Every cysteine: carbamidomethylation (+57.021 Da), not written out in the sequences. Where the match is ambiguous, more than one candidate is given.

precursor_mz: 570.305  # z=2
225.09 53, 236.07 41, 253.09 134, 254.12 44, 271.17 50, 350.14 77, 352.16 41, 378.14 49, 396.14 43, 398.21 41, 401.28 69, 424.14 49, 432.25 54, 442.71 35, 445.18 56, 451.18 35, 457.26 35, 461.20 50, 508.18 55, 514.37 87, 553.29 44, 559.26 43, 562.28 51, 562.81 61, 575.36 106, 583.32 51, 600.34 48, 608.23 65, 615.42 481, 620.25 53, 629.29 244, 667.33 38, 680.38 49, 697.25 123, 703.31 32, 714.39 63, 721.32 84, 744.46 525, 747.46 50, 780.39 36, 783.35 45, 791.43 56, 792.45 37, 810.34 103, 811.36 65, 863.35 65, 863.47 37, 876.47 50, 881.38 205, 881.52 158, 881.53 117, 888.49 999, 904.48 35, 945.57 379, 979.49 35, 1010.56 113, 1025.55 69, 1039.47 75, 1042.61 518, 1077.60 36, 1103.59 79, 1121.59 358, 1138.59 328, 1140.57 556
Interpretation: EEHETLLLR
Match confidence: high, 99%
Other possibilities: none in contention
Modified residues: none | Chemical formula: C49H82N14O17 | Monoisotopic mass: 1138.5982 Da | Share of listed intensity explained: 22% | Protein: Talin-1 (Tln1, P26039) | Residues: 186-194 | Organism: Mus musculus | Cleavage: one end was not made by the enzyme | Order not shown by the fragments: L7-R9
Assignments: 378.14: b3-H2O; 401.28: y3; 432.25: y7-H2O^2; 457.26: internal ETLL; 514.37: y4; 608.23: b5-H2O; 615.42: y5; 721.32: b6-H2O; 744.46: y6; 881.52: y7; 1010.56: y8

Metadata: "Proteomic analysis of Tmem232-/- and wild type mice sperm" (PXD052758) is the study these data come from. The sample was sourced from Mus musculus. Recorded for this sample: material: sperm from caudal epididymis; time: 8 weeks old; multiplexed genotypes: Tmem232 knockout and wild type. Digestion protease: trypsin. Source instrument: timsTOF Pro. The software merged each recognised isotope cluster into one peak at charge 1.